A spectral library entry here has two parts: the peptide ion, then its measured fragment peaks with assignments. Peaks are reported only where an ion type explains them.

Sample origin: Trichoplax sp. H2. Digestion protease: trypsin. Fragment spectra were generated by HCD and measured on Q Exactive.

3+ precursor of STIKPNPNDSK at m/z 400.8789
84.081 27 immonium K-NH3
86.097 39 immonium L/I
129.102 100 y1-H2O
147.113 11 y1
161.092 22 a2
189.086 15 b2
216.134 2 y2-H2O
234.145 29 y2
280.637 9 y5^2
327.129 6 int. PND
340.198 2 int. KPN
349.173 2 y3
386.185 3 y7^2
394.875 3 p-H2O^3
450.232 8 y8^2
538.228 2 int. PNPND
560.271 12 y5
771.363 30 y7
How sure: high

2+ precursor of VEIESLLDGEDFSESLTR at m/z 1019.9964
175.119 24 y1
201.123 34 a2
229.118 100 b2
243.133 32 int. EI
276.166 11 y2
312.154 24 int. IES-H2O
330.166 24 int. IES
342.202 32 b3
372.176 5 int. EIE
389.248 9 y3
429.233 7 int. SLLD
443.249 5 a4
471.242 10 b4
476.281 28 y4
540.266 27 b5-H2O
558.276 23 b5
605.330 7 y5
653.351 12 b6-H2O
671.358 12 b6
692.357 21 y6
784.437 8 b7
839.430 30 y7
954.446 32 y8
1140.514 81 y10
1255.538 97 y11
1368.629 75 y12
1481.722 9 y13
1568.719 21 y14
How sure: high

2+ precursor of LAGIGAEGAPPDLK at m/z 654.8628
101.071 6 int. AG-CO
102.056 3 immonium E
129.066 3 int. AG
129.102 22 y1-H2O
130.087 11 y1-NH3
143.118 47 int. GI-CO
147.113 22 y1
157.133 28 a2
171.113 15 int. GI
185.128 34 b2
214.155 9 a3
228.134 11 int. GIG
242.149 91 b3
242.188 3 y2-H2O
260.196 25 y2
299.172 12 int. AGIG
310.141 22 int. PPD
327.238 48 a4
355.233 4 b4
423.222 12 int. PPDL
472.278 6 y4
551.318 12 y5-H2O
569.328 100 y5
697.387 27 y7
826.426 22 y8
897.467 13 y9
954.486 57 y10
1124.598 3 y12
How sure: high

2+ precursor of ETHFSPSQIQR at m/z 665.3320
110.072 87 immonium H
120.081 16 immonium F
175.119 58 y1
350.146 29 b3-H2O
368.157 58 b3
550.291 53 y9^2
728.406 55 y6
815.436 100 y7
962.501 67 y8
How sure: high

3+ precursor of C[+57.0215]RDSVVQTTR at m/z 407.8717
60.045 2 immonium S
72.081 100 immonium V
74.061 7 immonium T
84.045 9 immonium Q-NH3
101.071 6 immonium Q
158.092 1 y1-NH3
175.119 12 y1
244.133 1 y4-H2O^2
259.141 1 y2-NH3
276.166 4 y2
377.214 13 y3
487.259 2 y4-H2O
488.246 6 y4-NH3
505.273 16 y4
519.197 6 b4
618.266 8 b5
How sure: high